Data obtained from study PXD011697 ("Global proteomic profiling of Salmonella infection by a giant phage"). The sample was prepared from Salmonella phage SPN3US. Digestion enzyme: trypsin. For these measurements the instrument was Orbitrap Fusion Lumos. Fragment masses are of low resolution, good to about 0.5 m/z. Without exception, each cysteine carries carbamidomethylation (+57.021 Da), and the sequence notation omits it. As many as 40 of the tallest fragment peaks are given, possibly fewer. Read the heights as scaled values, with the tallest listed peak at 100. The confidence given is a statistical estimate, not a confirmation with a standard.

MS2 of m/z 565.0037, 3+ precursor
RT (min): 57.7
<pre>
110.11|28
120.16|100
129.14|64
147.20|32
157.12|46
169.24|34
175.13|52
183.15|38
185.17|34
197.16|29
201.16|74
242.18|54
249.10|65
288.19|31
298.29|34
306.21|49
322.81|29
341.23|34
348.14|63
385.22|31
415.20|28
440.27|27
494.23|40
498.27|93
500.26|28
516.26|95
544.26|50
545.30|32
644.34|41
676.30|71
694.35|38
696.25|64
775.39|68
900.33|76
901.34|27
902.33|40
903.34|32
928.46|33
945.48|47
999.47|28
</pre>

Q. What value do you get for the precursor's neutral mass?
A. 1691.989 Da, calculated as (m/z − 1.00728) × 3.

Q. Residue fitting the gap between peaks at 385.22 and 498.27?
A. The gap comes to 113.05. The residue that fits is leucine or isoleucine (L/I), residue mass 113.08.

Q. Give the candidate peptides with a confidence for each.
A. RLDIPVAGGAVKPLMR
Confidence: almost certain, 99%

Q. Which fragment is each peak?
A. y4 = 516.26, b4 = 498.27, a1 = 129.14, a2 = 242.18, y1 = 175.13, y2 = 306.21, y1-18 = 157.12, y5 = 644.34, b6 or b14^2 = 694.35, b5^2 = 298.29, y9 = 928.46, b3 = 385.22, y5^2 = 322.81, y10^2 = 500.26, y10 = 999.47, b9^2 = 440.27

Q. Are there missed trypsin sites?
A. Cleavage did not occur after R1; the total is 1.